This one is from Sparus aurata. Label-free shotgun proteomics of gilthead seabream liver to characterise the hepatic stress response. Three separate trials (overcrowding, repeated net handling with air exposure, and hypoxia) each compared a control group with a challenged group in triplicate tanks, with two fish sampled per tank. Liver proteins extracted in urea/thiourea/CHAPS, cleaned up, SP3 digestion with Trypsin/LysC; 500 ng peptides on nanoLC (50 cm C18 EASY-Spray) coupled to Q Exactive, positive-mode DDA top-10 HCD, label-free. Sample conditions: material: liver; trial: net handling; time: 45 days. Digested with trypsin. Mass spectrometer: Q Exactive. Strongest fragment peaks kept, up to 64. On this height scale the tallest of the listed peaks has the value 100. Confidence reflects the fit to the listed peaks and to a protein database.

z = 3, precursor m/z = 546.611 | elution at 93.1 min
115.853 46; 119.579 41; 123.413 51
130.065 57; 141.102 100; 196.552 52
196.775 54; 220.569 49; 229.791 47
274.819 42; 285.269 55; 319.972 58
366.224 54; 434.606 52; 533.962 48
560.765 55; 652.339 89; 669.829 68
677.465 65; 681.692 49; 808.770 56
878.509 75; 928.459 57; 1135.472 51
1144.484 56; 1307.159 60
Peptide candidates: {"IWDSEELLEGYKR": "90%"}
Modified residues: none; Chemical formula: C74H112N18O24; Share of listed intensity explained: 16%; Bonds covered: 3 of 12; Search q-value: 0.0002; Protein: Asparagine--tRNA ligase, cytoplasmic (NARS1, A0A671V220); Protein positions: 508-520
Annotated peaks:
y5 652.339
y7 +LL 878.509
y11(2+) 669.829